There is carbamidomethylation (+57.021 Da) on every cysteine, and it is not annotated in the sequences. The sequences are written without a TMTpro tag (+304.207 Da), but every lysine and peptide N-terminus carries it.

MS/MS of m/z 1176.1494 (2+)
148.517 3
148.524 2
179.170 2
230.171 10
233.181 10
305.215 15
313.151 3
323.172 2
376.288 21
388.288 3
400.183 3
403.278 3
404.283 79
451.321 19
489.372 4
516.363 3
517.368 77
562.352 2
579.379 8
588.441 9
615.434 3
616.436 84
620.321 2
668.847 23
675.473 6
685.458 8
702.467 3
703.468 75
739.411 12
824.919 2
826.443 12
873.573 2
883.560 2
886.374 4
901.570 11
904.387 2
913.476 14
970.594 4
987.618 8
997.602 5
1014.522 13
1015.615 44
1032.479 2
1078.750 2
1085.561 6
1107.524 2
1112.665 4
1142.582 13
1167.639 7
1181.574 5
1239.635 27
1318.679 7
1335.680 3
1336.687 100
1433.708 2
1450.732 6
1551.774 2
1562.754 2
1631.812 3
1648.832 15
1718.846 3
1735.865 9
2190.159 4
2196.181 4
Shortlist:
  VLVSPTNPPGATSSCQK (prob. 0.99)
Modifications: only the fixed ones
Chemical formula: C89[13C]14H173N23[15N]4O32S
Calculated mass: 2350.2812 Da
Precursor mass error: +1.3 ppm
Precursor neutral mass: 2350.284 Da
Residues the ladder does not order: none
Labelled peaks: {"451.321": "y(1)", "579.379": "y(2)", "739.411": "y(3)", "826.443": "y(4)", "913.476": "y(5)", "1014.522": "y(6)", "1085.561": "y(7)", "1142.582": "y(8)", "1239.635": "y(9)", "620.321": "y(9)++", "1336.687": "y(10)", "668.847": "y(10)++", "1450.732": "y(11)", "1551.774": "y(12)", "1648.832": "y(13)", "824.919": "y(13)++", "1735.865": "y(14)", "404.283": "b(1)", "517.368": "b(2)", "616.436": "b(3)", "703.468": "b(4)", "901.570": "b(6)", "1015.615": "b(7)", "1112.665": "b(8)", "562.352": "y(2)-NH3", "1318.679": "y(10)-H2O", "1433.708": "y(11)-NH3", "1631.812": "y(13)-NH3", "1718.846": "y(14)-NH3", "685.458": "b(4)-H2O", "883.560": "b(6)-H2O", "997.602": "b(7)-H2O", "376.288": "a(1)", "489.372": "a(2)", "588.441": "a(3)", "675.473": "a(4)", "873.573": "a(6)", "987.618": "a(7)", "1167.639": "prec-NH3++", "313.151": "internal PTN", "323.172": "internal PPGA", "400.183": "internal SPTN", "305.215": "intact tag"}

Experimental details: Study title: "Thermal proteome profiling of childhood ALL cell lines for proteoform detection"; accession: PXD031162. Organism(s): Homo sapiens. The digest was prepared with trypsin. The instrument in this experiment was Q Exactive HF; ions were fragmented by HCD.